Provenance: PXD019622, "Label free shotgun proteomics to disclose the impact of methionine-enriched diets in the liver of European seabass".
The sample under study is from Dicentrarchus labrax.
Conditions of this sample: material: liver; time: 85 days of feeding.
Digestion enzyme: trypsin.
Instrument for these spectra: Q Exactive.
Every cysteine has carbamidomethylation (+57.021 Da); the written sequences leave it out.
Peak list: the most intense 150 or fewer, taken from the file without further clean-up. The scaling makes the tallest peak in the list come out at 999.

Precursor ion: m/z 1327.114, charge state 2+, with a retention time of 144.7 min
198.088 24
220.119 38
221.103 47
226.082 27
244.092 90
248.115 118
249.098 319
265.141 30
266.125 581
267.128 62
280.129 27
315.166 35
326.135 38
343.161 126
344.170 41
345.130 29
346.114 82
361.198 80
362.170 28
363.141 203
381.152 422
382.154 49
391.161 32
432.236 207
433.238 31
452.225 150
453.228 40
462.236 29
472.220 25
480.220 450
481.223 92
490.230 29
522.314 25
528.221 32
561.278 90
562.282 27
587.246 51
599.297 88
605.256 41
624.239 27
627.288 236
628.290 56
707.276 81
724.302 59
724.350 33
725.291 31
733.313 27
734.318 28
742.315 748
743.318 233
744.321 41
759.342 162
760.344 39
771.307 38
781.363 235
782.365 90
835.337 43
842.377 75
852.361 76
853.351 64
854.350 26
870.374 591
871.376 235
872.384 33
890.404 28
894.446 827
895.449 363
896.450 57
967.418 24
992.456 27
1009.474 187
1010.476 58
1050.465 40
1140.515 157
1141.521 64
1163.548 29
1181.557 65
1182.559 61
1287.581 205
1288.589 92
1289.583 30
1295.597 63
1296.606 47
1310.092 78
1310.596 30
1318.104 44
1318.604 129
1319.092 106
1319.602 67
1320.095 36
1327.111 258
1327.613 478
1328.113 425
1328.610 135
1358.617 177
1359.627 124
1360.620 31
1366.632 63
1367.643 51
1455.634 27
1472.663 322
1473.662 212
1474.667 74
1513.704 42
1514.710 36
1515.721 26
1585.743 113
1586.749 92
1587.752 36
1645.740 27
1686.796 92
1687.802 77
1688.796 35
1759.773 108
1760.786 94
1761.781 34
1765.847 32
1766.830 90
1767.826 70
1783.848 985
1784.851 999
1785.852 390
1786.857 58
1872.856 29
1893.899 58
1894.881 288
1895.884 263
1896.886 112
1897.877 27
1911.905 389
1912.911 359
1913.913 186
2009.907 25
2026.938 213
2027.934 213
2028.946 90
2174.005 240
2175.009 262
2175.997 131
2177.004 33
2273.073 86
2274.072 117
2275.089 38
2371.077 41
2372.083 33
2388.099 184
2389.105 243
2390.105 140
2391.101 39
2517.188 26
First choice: HQDVFDQPTLNAFMDLGYEAWR - very strong, 99%
Molecular formula: C120H169N31O36S; Calculated mass: 2652.2067 Da; Explained intensity: 93%; Cleavages seen: 18 of 21; Species: Dicentrarchus labrax; Precursor neutral mass: 2652.213 Da; Stretches of unproven order: H1-Q2, G17-Y18, W21-R22
Ion assignments: internal QD = 244.092 | b2-H2O+ = 248.115 | b2-NH3+ = 249.098 | b2+ = 266.125 | b2+ 13C = 267.128 | internal QDV = 343.161 | y2-NH3+ = 344.170 | y2+ = 361.198 | internal DVF = 362.170 | b3-H2O+ = 363.141 | b3+ = 381.152 | b3+ 13C = 382.154 | internal FDQ = 391.161 | y3+ = 432.236 | y3+ 13C = 433.238 | a4+ = 452.225 | a4+ 13C = 453.228 | b4+ = 480.220 | b4+ 13C = 481.223 | internal QDVF = 490.230 | y4+ = 561.278 | y4+ 13C = 562.282 | a5+ = 599.297 | b5+ = 627.288 | b5+ 13C = 628.290 | b6-H2O+ = 724.302 | b6-NH3+ = 725.291 | b6+ = 742.315 | b6+ 13C = 743.318 | b6+ 13C2 = 744.321 | y6+ = 781.363 | y6+ 13C = 782.365 | a7+ = 842.377 | b7-H2O+ = 852.361 | b7-NH3+ = 853.351 | b7-NH3+ 13C = 854.350 | b7+ = 870.374 | b7+ 13C = 871.376 | b7+ 13C2 = 872.384 | y7+ = 894.446 | y7+ 13C = 895.449 | y7+ 13C2 = 896.450 | b8+ = 967.418 | y8+ = 1009.474 | y8+ 13C = 1010.476 | b9-H2O+ = 1050.465 | y9+ = 1140.515 | y9+ 13C = 1141.521 | b10-H2O+ = 1163.548 | b10+ = 1181.557 | b10+ 13C = 1182.559 | y10+ = 1287.581 | y10+ 13C = 1288.589 | y10+ 13C2 = 1289.583 | b11+ = 1295.597 | b11+ 13C = 1296.606 | parent-H2O++ = 1318.104 | parent-NH3++ = 1318.604 | parent++ = 1327.111 | parent++ 13C = 1327.613 | parent++ 13C2 = 1328.113 | parent++ 13C3 = 1328.610 | y11+ = 1358.617 | y11+ 13C = 1359.627 | y11+ 13C2 = 1360.620 | b12+ = 1366.632 | b12+ 13C = 1367.643 | y12-NH3+ = 1455.634 | y12+ = 1472.663 | y12+ 13C = 1473.662 | y12+ 13C2 = 1474.667 | b13+ = 1513.704 | b13+ 13C = 1514.710 | b13+ 13C2 = 1515.721 | y13+ = 1585.743 | y13+ 13C = 1586.749 | y13+ 13C2 = 1587.752 | y14+ = 1686.796 | y14+ 13C = 1687.802 | y14+ 13C2 = 1688.796 | b15+ = 1759.773 | b15+ 13C = 1760.786 | b15+ 13C2 = 1761.781 | y15-H2O+ = 1765.847 | y15-NH3+ = 1766.830 | y15-NH3+ 13C = 1767.826 | y15+ = 1783.848 | y15+ 13C = 1784.851 | y15+ 13C2 = 1785.852 | y15+ 13C3 = 1786.857 | b16+ = 1872.856 | y16-H2O+ = 1893.899 | y16-NH3+ = 1894.881 | y16-NH3+ 13C = 1895.884 | y16-NH3+ 13C2 = 1896.886 | y16-NH3+ 13C3 = 1897.877 | y16+ = 1911.905 | y16+ 13C = 1912.911 | y16+ 13C2 = 1913.913 | y17-NH3+ = 2009.907 | y17+ = 2026.938 | y17+ 13C = 2027.934 | y17+ 13C2 = 2028.946 | y18+ = 2174.005 | y18+ 13C = 2175.009 | y18+ 13C2 = 2175.997 | y18+ 13C3 = 2177.004 | y19+ = 2273.073 | y19+ 13C = 2274.072 | y19+ 13C2 = 2275.089 | y20-NH3+ = 2371.077 | y20-NH3+ 13C = 2372.083 | y20+ = 2388.099 | y20+ 13C = 2389.105 | y20+ 13C2 = 2390.105 | y20+ 13C3 = 2391.101